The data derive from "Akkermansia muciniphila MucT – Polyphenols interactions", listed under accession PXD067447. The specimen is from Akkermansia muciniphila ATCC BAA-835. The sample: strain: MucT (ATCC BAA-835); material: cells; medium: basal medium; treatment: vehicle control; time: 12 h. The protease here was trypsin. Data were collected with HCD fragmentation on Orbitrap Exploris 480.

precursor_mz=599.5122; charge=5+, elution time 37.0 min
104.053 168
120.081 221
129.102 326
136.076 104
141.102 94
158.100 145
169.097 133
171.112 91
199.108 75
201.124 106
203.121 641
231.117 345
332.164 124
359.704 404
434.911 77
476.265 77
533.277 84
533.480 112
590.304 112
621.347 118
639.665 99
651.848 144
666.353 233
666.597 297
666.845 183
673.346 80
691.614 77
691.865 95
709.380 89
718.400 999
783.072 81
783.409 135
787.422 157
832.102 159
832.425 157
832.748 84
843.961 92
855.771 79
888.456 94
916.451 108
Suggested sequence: MVTPAFSDCINKLGVDEKDVIPFGRNK (strong)
Elemental formula: C132H213N35O40S2 | Calculated mass: 2992.5150 Da | Explained intensity: 70% | Protein match: Formate--tetrahydrofolate ligase (fhs, B2UN63) | Position in protein: 18-44 | Protein's organism: Akkermansia muciniphila
Interpreted peaks:
104.053 168 imm(M)
120.081 221 imm(F)
129.102 326 y1-H2O
136.076 104 ?
141.102 94 int PA-CO
158.100 145 ?
169.097 133 int PA
171.112 91 int LG
199.108 75 int TP
201.124 106 int VT
203.121 641 a2
231.117 345 b2
332.164 124 b3
359.704 404 y6++
434.911 77 y11+++
476.265 77 ?
533.277 84 y24^5
533.480 112 y24^5 isotope
590.304 112 ?
621.347 118 y5
639.665 99 ?
651.848 144 ?
666.353 233 ?
666.597 297 ?
666.845 183 ?
673.346 80 ?
691.614 77 ?
691.865 95 ?
709.380 89 y12++
718.400 999 y6
783.072 81 y21+++
783.409 135 y21+++ isotope
787.422 157 y14++
832.102 159 y22+++
832.425 157 ?
832.748 84 ?
843.961 92 y15++
855.771 79 y23+++
888.456 94 ?
916.451 108 ?